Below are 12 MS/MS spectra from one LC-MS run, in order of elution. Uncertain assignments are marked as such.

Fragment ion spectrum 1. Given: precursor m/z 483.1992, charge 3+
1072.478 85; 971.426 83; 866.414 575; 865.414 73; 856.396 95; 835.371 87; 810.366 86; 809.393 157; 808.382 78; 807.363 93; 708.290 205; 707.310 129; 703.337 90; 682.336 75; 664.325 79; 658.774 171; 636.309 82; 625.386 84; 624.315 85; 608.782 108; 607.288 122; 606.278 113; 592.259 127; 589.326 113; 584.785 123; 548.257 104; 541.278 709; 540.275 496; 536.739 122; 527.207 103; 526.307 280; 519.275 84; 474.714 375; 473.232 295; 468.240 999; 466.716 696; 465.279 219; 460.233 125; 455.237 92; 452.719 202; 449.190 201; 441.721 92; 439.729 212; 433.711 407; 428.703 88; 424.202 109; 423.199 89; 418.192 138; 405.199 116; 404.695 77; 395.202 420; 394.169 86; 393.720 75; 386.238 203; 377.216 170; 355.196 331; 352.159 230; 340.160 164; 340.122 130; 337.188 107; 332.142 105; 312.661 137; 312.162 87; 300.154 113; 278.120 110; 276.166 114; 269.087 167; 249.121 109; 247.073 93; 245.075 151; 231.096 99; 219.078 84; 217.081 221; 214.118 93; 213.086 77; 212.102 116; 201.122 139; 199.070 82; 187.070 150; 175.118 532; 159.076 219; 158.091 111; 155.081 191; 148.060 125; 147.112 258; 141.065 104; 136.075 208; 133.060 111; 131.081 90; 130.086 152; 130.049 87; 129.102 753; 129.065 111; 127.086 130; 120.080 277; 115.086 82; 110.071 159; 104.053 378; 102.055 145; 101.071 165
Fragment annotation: [(147.112, "y1 +K"), (519.275, "y4 +DKE"), (682.336, "y5 +Y"), (856.396, "y7 +SS"), (428.703, "y7^2"), (971.426, "y8 +D"), (1072.478, "y9 +T"), (536.739, "y9^2"), (658.774, "y11^2 +DE"), (247.073, "b2 +MD"), (129.102, "y1-H2O"), (130.086, "y1-NH3"), (386.238, "y3-H2O"), (664.325, "y5-H2O"), (592.259, "y10-H2O^2"), (219.078, "a2"), (102.055, "E immonium"), (104.053, "M immonium"), (136.075, "Y immonium")]
Peptide: MDETDSSYDKEK
Confidence: 90%
Molecular formula: C58H90N14O27S | Intensity explained: 18% | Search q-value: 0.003 | Cleavage: one end was not made by the enzyme

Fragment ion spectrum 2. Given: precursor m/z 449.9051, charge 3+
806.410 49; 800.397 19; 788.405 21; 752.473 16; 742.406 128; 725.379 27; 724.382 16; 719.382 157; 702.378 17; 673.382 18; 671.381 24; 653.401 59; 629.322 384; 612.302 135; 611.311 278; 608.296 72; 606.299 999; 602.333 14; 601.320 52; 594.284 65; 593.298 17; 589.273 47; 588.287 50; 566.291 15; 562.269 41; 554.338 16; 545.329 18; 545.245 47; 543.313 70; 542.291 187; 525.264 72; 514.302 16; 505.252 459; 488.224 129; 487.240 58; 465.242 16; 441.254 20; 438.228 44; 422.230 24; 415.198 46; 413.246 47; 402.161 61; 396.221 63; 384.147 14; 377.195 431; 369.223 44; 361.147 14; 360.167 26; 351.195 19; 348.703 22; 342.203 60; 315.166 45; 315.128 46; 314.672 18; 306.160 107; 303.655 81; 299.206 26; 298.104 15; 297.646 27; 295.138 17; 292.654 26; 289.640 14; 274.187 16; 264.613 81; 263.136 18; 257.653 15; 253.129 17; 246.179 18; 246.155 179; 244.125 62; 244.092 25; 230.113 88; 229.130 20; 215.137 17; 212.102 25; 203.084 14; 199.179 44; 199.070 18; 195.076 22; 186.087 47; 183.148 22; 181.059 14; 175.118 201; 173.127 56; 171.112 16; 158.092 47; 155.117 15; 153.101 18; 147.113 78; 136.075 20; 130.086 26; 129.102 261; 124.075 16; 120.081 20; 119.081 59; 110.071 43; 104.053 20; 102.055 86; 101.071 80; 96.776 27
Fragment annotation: [(147.113, "y1 +K"), (606.299, "y6"), (303.655, "y6^2"), (719.382, "y7 +L"), (806.410, "y8 +S"), (171.112, "b1 +[Carbamidomethyl]-I"), (413.246, "b3 +IE"), (542.291, "b4 +E"), (629.322, "b5 +S"), (742.406, "b6 +L"), (129.102, "y1-H2O"), (130.086, "y1-NH3"), (588.287, "y6-H2O"), (589.273, "y6-NH3"), (702.378, "y7-NH3"), (351.195, "y7-H2O^2"), (788.405, "y8-H2O"), (611.311, "b5-H2O"), (724.382, "b6-H2O"), (601.320, "a5"), (102.055, "E immonium")]
Peptide: [Carbamidomethyl]-IIEESLGSSDLK
Confidence: 90%
Molecular formula: C57H98N14O23 | Intensity explained: 43% | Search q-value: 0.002

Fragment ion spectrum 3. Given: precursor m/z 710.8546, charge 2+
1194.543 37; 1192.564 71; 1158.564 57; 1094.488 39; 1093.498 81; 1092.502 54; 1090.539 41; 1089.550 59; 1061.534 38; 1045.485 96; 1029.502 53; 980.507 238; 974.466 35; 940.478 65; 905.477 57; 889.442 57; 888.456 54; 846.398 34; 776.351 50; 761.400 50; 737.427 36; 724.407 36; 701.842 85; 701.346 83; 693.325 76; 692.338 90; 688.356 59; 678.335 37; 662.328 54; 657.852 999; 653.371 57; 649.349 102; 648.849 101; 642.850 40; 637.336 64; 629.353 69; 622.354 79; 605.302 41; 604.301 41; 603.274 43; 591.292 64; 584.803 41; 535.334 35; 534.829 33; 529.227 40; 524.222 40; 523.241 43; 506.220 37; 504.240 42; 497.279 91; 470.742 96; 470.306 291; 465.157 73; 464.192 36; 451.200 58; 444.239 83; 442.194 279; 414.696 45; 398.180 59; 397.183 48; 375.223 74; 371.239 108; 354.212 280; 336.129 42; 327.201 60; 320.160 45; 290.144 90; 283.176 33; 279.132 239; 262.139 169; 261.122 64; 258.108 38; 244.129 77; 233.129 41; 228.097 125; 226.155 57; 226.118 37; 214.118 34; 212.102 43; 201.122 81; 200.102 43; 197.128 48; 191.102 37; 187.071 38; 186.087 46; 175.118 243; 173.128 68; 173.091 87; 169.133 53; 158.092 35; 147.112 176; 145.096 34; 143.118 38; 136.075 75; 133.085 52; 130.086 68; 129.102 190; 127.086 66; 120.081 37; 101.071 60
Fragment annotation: nothing assigned
Peptide: no reliable match

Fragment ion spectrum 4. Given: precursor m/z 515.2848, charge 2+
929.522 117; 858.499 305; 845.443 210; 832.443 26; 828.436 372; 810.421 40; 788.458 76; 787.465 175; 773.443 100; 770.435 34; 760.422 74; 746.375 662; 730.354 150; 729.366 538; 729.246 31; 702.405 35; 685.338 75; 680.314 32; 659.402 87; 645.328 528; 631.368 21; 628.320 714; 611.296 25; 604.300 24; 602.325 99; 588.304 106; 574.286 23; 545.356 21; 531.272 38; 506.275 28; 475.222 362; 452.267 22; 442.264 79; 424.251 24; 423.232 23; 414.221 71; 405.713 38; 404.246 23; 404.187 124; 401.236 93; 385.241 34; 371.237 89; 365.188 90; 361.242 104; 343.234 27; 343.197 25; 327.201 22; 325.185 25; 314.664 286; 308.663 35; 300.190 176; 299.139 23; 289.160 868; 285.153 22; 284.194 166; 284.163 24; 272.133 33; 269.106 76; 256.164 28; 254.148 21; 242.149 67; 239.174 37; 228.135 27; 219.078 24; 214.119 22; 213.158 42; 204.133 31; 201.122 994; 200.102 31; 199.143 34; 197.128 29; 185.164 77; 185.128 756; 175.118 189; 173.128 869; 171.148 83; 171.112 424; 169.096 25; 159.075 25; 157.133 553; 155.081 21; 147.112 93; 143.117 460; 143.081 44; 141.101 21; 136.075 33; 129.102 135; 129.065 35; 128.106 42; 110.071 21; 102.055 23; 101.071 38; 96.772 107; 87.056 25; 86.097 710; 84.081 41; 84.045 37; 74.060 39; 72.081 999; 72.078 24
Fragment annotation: [(175.118, "y1 +R"), (289.160, "y2 +N"), (404.187, "y3 +N[Deamidated]"), (475.222, "y4 +A"), (588.304, "y5 +I"), (645.328, "y6 +G"), (746.375, "y7 +T"), (845.443, "y8 +V"), (185.128, "b2 +AL"), (284.194, "b3 +V"), (385.241, "b4 +T"), (442.264, "b5 +G"), (272.133, "y2-NH3"), (414.221, "y8-H2O^2"), (424.251, "b5-H2O"), (157.133, "a2"), (506.275, "precursor-H2O^2"), (143.117, "int(GI-CO)"), (159.075, "int(TG)"), (171.112, "int(GI)"), (173.128, "int(VT-CO)"), (185.164, "int(LV-CO)"), (201.122, "int(VT)"), (213.158, "int(LV)"), (242.149, "int(GIA)"), (343.197, "int(TGIA)"), (72.081, "V immonium"), (74.060, "T immonium"), (86.097, "L/I immonium"), (87.056, "N immonium")]
Peptide: ALVTGIAN[Deamidated]NR
Confidence: 99%
Molecular formula: C43H76N14O15 | Intensity explained: 63% | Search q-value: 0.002

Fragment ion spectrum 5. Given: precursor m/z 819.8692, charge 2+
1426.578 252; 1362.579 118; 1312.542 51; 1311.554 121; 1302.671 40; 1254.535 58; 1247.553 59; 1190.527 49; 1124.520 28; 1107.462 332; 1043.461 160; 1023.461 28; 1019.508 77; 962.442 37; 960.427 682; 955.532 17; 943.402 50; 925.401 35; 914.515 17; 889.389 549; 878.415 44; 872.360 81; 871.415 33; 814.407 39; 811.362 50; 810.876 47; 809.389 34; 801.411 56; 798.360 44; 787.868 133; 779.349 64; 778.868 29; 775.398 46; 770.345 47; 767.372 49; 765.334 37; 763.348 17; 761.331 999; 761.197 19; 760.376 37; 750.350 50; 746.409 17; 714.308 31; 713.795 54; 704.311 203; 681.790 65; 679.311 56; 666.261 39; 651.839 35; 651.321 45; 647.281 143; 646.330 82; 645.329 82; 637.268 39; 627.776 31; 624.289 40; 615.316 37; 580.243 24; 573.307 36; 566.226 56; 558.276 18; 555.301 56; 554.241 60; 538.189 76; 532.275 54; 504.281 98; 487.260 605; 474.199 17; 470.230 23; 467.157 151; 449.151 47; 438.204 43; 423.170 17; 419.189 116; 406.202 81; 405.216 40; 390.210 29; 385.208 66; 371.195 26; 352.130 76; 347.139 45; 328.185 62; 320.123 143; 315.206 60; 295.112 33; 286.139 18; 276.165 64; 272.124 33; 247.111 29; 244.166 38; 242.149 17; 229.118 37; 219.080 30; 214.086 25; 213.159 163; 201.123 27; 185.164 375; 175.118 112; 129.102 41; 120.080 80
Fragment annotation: [(276.165, "y2 +SR[Methyl]"), (390.210, "y3 +N"), (487.260, "y4 +P"), (647.281, "y5 +C[Carbamidomethyl]"), (704.311, "y6 +G"), (761.331, "y7 +G"), (889.389, "y8 +Q"), (960.427, "y9 +A"), (1107.462, "y10 +M[Oxidation]"), (554.241, "y10^2"), (1254.535, "y11 +F"), (627.776, "y11^2"), (1311.554, "y12 +G"), (1426.578, "y13 +D"), (713.795, "y13^2"), (770.345, "y14^2 +I"), (213.159, "b2 +VI"), (328.185, "b3 +D"), (385.208, "b4 +G"), (532.275, "b5 +F"), (679.311, "b6 +M[Oxidation]"), (750.350, "b7 +A"), (878.415, "b8 +Q"), (470.230, "y4-NH3"), (872.360, "y8-NH3"), (943.402, "y9-NH3"), (1043.461, "y10-CH4SO"), (1190.527, "y11-CH4SO"), (1247.553, "y12-CH4SO"), (1362.579, "y13-CH4SO"), (681.790, "y13-CH4SO^2"), (615.316, "b6-CH4SO"), (814.407, "b8-CH4SO"), (185.164, "a2"), (504.281, "a5"), (787.868, "precursor-CH4SO^2"), (810.876, "precursor-H2O^2"), (811.362, "precursor-NH3^2"), (201.123, "int(ID-CO)"), (219.080, "int(M[Oxidation]A)"), (229.118, "int(ID)"), (286.139, "int(IDG)"), (295.112, "int(FM[Oxidation])"), (320.123, "int(DGF)"), (347.139, "int(M[Oxidation]AQ)"), (352.130, "int(GFM[Oxidation])"), (423.170, "int(GFM[Oxidation]A)"), (467.157, "int(DGFM[Oxidation])"), (120.080, "F immonium")]
Peptide: VIDGFM[Oxidation]AQGGC[Carbamidomethyl]PNSR[Methyl]
Confidence: 60%

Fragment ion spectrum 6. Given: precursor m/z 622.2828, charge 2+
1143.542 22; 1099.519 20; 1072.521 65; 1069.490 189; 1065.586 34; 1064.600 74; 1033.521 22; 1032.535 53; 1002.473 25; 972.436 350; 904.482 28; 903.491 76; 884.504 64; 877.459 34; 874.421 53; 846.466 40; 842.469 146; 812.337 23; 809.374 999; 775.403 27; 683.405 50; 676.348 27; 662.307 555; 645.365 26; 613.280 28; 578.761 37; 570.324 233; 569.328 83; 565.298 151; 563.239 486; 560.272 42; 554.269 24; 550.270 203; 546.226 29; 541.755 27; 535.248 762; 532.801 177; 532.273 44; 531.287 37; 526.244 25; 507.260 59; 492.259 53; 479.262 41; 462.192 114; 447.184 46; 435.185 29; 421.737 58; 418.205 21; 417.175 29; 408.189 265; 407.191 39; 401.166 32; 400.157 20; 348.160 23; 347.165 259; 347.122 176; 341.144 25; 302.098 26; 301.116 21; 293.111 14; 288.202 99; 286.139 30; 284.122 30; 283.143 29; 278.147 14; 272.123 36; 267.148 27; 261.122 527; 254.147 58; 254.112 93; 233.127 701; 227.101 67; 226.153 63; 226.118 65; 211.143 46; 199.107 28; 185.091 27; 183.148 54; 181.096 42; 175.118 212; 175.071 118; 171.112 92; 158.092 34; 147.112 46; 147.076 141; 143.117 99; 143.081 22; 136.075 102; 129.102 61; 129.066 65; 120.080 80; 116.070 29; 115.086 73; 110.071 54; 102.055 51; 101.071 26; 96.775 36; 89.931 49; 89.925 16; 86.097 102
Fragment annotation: [(175.118, "y1 +R"), (347.165, "y3 +GD"), (462.192, "y4 +D"), (563.239, "y5 +T"), (662.307, "y6 +V"), (809.374, "y7 +F"), (972.436, "y8 +Y"), (1069.490, "y9 +P"), (535.248, "y9^2"), (578.761, "y10^2 +S"), (175.071, "b2 +SS"), (272.123, "b3 +P"), (435.185, "b4 +Y"), (158.092, "y1-NH3"), (526.244, "y9-H2O^2"), (254.112, "b3-H2O"), (417.175, "b4-H2O"), (147.076, "a2"), (407.191, "a4"), (613.280, "precursor-H2O^2"), (185.091, "int(SP)"), (233.127, "int(PY-CO)"), (261.122, "int(PY)"), (408.189, "int(PYF)"), (507.260, "int(PYFV)"), (120.080, "F immonium"), (136.075, "Y immonium")]
Peptide: SSPYFVTDGDR
Confidence: 99%
Molecular formula: C54H78N14O20 | Intensity explained: 61% | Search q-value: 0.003 | Cleavage: one end was not made by the enzyme

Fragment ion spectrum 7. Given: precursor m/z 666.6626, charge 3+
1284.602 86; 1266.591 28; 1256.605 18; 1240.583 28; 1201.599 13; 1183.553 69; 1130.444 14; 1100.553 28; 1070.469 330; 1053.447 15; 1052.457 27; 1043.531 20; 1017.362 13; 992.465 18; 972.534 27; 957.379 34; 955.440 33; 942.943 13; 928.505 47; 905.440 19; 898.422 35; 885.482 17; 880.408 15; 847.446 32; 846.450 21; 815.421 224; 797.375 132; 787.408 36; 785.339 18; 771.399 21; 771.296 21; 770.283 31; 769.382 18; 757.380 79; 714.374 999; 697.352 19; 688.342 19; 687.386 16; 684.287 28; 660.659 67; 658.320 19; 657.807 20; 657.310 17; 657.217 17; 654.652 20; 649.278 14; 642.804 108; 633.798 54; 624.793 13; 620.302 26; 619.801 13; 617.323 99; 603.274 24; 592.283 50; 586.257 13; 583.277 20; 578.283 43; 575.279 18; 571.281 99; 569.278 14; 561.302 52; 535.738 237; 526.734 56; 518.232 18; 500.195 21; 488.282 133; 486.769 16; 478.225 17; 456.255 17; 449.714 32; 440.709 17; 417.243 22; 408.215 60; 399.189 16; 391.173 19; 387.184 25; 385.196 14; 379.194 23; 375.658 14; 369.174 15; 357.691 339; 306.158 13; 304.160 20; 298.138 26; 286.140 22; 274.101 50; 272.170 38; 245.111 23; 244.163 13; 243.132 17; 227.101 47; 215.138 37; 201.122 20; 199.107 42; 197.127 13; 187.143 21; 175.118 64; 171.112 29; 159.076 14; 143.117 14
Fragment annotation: nothing assigned
Peptide: unknown

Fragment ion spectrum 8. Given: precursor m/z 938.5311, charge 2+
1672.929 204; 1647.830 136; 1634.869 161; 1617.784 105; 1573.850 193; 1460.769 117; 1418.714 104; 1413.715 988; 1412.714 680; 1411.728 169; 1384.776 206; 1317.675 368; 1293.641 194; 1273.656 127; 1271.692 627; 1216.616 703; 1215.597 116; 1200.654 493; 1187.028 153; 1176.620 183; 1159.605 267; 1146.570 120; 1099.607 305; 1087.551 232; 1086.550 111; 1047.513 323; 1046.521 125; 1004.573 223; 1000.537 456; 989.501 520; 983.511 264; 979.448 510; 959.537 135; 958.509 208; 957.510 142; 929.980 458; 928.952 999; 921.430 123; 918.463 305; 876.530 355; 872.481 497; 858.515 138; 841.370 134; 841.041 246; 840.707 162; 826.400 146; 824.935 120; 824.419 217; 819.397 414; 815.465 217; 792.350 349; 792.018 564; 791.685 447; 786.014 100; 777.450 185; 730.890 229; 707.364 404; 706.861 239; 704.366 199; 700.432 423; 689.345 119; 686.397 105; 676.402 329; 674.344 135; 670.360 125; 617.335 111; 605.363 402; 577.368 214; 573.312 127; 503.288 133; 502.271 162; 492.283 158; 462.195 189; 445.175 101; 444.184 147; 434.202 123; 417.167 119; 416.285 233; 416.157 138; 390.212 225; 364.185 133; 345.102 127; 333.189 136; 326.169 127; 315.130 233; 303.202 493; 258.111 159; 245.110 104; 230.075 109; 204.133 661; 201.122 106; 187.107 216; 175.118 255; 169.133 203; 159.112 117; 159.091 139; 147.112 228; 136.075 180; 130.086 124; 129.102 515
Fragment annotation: nothing assigned
Peptide: unidentified

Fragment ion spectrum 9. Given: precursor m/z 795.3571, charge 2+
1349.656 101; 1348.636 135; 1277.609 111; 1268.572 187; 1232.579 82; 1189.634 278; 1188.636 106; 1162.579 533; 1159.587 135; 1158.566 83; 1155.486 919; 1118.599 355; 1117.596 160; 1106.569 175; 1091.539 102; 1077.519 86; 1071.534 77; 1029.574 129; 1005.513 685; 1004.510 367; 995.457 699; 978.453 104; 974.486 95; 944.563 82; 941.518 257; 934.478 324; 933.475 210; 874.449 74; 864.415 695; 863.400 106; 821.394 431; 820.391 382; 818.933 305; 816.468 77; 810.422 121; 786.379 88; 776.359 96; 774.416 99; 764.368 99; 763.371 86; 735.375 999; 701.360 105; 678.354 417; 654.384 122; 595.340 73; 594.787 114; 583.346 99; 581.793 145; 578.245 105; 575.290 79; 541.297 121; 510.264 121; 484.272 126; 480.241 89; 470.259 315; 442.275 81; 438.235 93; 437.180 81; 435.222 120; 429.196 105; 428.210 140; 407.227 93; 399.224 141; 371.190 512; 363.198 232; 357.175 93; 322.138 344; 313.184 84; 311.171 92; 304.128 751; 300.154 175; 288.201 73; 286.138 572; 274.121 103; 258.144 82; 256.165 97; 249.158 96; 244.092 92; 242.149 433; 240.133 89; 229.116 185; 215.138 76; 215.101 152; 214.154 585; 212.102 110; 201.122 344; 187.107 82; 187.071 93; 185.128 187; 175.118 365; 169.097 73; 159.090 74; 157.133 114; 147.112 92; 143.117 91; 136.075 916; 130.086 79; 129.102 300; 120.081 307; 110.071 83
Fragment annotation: [(175.118, "y1 +R"), (363.198, "y3 +ST"), (510.264, "y4 +F"), (678.354, "y6 +PA"), (735.375, "y7 +G"), (864.415, "y8 +E"), (995.457, "y9 +M"), (1155.486, "y10 +C[Carbamidomethyl]"), (578.245, "y10^2"), (1268.572, "y11 +L"), (322.138, "b3 +GTY"), (435.222, "b4 +L"), (304.128, "b3-H2O"), (407.227, "a4"), (437.180, "int(YLC[Carbamidomethyl])"), (120.081, "F immonium"), (136.075, "Y immonium")]
Peptide: GTYLC[Carbamidomethyl]MEGPAFSTR
Confidence: 99%
Molecular formula: C68H104N18O22S2 | Intensity explained: 34% | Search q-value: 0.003 | Cleavage: one end was not made by the enzyme

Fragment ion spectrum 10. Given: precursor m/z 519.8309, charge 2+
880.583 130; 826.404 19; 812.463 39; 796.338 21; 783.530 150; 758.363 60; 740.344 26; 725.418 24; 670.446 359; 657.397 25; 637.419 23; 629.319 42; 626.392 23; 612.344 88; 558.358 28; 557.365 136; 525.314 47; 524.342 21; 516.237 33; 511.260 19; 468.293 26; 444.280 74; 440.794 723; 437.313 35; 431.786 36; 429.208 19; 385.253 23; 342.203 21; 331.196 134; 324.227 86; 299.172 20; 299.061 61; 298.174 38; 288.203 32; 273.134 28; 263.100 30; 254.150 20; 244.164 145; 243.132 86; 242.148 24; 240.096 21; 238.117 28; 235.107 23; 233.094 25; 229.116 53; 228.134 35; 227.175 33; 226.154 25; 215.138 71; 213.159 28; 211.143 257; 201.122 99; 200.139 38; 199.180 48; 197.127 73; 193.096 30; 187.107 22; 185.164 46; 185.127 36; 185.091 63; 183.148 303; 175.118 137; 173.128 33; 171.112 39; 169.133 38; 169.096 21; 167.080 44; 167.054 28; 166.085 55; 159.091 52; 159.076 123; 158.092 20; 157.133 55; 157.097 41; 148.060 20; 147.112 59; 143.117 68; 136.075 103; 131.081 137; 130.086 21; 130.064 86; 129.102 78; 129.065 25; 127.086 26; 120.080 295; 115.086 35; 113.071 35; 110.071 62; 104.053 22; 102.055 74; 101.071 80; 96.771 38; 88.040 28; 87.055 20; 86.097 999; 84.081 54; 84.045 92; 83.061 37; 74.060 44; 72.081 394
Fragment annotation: [(147.112, "y1 +K"), (244.164, "y2 +P"), (331.196, "y3 +S"), (444.280, "y4 +L"), (557.365, "y5 +L"), (670.446, "y6 +L"), (783.530, "y7 +L"), (880.583, "y8 +P"), (440.794, "y8^2"), (159.076, "b2 +AS"), (129.102, "y1-H2O"), (130.086, "y1-NH3"), (226.154, "y2-H2O"), (431.786, "y8-H2O^2"), (238.117, "b3-H2O"), (131.081, "a2"), (228.134, "a3"), (157.097, "int(SP-CO)"), (167.080, "int(SP-H2O)"), (173.128, "int(LS-CO)"), (183.148, "int(PL-CO)"), (185.091, "int(SP)"), (199.180, "int(LL-CO)"), (201.122, "int(LS)"), (211.143, "int(PL)"), (227.175, "int(LL)"), (298.174, "int(SPL)"), (324.227, "int(PLL)"), (437.313, "int(PLLL)"), (84.081, "K-NH3 immonium"), (86.097, "L/I immonium")]
Peptide: ASPLLLLSPK
Confidence: 99%
Molecular formula: C49H87N11O13 | Intensity explained: 57% | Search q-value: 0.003 | Cleavage: one end was not made by the enzyme

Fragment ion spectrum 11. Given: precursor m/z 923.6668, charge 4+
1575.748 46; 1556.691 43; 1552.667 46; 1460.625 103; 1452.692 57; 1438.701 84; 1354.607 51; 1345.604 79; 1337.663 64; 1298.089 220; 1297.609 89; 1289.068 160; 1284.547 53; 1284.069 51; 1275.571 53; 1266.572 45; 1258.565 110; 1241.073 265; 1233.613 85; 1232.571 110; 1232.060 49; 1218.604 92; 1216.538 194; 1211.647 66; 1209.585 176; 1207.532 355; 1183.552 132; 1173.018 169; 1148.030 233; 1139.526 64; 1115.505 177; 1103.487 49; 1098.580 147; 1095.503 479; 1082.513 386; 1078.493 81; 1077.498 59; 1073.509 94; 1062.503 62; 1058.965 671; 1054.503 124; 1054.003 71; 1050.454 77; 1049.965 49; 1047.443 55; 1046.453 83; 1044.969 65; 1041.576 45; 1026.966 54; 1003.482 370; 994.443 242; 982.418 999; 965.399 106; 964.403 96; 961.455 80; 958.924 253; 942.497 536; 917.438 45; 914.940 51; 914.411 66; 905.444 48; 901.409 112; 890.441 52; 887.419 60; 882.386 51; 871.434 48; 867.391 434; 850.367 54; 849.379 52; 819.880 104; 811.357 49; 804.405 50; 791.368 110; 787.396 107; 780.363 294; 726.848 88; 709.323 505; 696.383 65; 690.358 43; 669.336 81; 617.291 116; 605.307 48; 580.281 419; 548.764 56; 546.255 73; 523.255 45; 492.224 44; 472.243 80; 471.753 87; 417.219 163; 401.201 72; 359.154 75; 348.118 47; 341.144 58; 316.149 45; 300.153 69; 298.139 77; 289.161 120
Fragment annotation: [(1082.513, "y9"), (1298.089, "y22^2"), (1354.607, "y23^2 +I"), (1077.498, "y27^3"), (348.118, "b3 +AEM[Oxidation]"), (882.386, "b7"), (492.224, "b8^2 +T"), (548.764, "b9^2 +I"), (1209.585, "b10 +L"), (605.307, "b10^2"), (1337.663, "b11 +Q"), (669.336, "b11^2"), (1289.068, "y22-H2O^2"), (1345.604, "y23-H2O^2"), (359.154, "b6-H2O^2"), (1078.493, "b9-H2O")]
Peptide: AEM[Oxidation]LHHFTILQEQ[Deamidated]GYDAEIDSYIDSAEYQTR isolated at M+1
Confidence: 20%
Competing matches: AEM[Oxidation]LHHFTILQEQGYDAEIDSYIDSAEYQTR isolated at M+2 [5%]

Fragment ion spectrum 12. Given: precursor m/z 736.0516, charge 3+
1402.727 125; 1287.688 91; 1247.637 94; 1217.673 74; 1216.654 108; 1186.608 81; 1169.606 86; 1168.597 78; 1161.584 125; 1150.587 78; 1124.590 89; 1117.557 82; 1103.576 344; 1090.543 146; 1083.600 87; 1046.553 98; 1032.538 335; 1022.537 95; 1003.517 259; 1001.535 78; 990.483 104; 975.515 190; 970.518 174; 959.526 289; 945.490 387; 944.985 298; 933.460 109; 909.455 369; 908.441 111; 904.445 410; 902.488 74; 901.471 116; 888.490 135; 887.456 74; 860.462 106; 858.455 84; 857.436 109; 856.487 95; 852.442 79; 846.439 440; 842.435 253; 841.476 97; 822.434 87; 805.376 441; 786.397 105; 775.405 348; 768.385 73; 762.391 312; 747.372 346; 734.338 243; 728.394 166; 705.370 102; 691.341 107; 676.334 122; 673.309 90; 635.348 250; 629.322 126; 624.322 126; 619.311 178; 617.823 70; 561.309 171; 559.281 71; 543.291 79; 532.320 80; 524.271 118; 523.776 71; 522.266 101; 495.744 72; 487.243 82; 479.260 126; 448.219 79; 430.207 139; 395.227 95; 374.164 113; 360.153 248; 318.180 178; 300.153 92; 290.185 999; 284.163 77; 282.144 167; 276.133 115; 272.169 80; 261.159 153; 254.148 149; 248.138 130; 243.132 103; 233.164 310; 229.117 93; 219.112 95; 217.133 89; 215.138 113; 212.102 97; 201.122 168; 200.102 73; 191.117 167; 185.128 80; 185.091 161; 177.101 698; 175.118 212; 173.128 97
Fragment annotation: nothing assigned
Peptide: no reliable match

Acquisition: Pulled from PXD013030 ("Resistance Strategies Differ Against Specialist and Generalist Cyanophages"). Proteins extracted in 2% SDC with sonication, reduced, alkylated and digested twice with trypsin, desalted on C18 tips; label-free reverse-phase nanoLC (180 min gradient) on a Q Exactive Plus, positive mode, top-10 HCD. Protein cleavage by trypsin. Fragmentation method: HCD.